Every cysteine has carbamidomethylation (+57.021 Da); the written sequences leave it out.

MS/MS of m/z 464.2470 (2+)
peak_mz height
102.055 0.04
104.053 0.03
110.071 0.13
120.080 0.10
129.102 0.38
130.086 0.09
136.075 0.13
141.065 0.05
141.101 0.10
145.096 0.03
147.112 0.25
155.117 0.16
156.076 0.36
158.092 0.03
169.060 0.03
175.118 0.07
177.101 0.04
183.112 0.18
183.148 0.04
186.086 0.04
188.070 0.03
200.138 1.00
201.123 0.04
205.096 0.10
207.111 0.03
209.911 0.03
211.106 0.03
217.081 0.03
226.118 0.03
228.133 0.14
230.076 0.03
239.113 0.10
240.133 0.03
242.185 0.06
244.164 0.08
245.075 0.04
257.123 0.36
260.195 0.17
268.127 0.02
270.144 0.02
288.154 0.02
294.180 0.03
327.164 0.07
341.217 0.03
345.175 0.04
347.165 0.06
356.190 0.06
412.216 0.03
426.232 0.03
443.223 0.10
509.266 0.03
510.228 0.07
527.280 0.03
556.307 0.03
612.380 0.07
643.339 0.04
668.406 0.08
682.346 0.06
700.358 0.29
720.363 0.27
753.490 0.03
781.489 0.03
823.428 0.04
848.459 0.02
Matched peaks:
immonium H: 110.07
y1: 156.08
internal SL-H2O: 183.11
a2: 200.14
internal SL: 201.12
b2-NH3: 211.11
b2: 228.13
y2-H2O: 239.11
y2: 257.12
b3-NH3: 268.13
internal SLS-H2O: 270.14
internal SLS: 288.15
internal GSLS: 345.18
y3: 356.19
y4: 443.22
y5: 556.31
y6: 643.34
y7-H2O: 682.35
y7: 700.36
Assignment: NIGSLSVTH
Reliability: 99%
Precursor error: -2.9 ppm; Intensity explained: 49%; Bond coverage: 7 of 8; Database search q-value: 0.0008; Protein: Metalloendopeptidase (LOC116293897, A0A6P8HLH9); Peptide ends: one end was not made by the enzyme

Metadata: Species of origin: Actinia fragacea. Recorded for this sample: extract: SDT buffer protein extract, trypsin digest. Proteins were subjected to digestion with trypsin. Mass spectrometer: Q Exactive HF. Fragmentation method: HCD.